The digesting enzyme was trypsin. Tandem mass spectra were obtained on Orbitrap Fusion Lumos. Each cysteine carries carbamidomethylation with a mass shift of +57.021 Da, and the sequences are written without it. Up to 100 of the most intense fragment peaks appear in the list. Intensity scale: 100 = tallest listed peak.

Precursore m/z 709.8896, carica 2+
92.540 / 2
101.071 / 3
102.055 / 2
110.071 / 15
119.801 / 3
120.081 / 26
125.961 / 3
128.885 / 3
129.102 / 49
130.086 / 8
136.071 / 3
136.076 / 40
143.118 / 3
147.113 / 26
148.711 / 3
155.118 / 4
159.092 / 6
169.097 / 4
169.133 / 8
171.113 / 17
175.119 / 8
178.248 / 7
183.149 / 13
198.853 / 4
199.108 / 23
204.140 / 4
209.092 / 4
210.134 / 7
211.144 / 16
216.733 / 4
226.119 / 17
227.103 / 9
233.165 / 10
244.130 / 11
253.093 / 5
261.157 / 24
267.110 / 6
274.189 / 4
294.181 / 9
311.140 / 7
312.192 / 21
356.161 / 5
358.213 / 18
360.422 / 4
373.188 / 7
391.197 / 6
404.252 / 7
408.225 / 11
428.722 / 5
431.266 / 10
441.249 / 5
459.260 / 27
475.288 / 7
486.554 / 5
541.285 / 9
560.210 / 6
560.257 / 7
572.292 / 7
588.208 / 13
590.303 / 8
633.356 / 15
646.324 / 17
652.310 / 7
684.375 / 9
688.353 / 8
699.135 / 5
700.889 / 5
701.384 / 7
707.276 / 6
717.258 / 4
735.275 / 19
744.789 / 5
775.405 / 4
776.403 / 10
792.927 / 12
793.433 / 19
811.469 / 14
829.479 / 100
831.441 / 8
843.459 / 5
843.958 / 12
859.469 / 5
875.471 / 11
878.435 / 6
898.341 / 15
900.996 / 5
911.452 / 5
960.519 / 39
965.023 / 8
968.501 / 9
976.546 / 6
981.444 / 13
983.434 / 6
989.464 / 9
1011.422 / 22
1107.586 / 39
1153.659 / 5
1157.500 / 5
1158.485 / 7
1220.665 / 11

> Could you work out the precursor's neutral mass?
1417.765 Da; that is (m/z − 1.00728) times 2.

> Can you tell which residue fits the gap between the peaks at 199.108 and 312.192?
The gap comes to 113.084. The residue that fits is leucine or isoleucine (L/I), residue mass 113.084.

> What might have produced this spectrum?
TPIFMPVGTAGTVK
ID confidence: high, 99%
Lower-ranked matches: nothing close

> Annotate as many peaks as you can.
120.08 -> immonium F; 129.10 -> y1-H2O+; 130.09 -> y1-NH3+; 147.11 -> y1+; 171.11 -> a2+; 199.11 -> b2+; 294.18 -> b3-H2O+; 312.19 -> b3+; 358.21 -> internal PIF; 404.25 -> y4+; 431.27 -> a4+; 441.25 -> b4-H2O+; 459.26 -> b4+; 475.29 -> y5+; 572.29 -> b5-H2O+; 590.30 -> b5+; 633.36 -> y7+; 700.89 -> precursor-H2O++; 811.47 -> y9-H2O+; 829.48 -> y9+; 960.52 -> y10+; 1107.59 -> y11+; 1220.67 -> y12+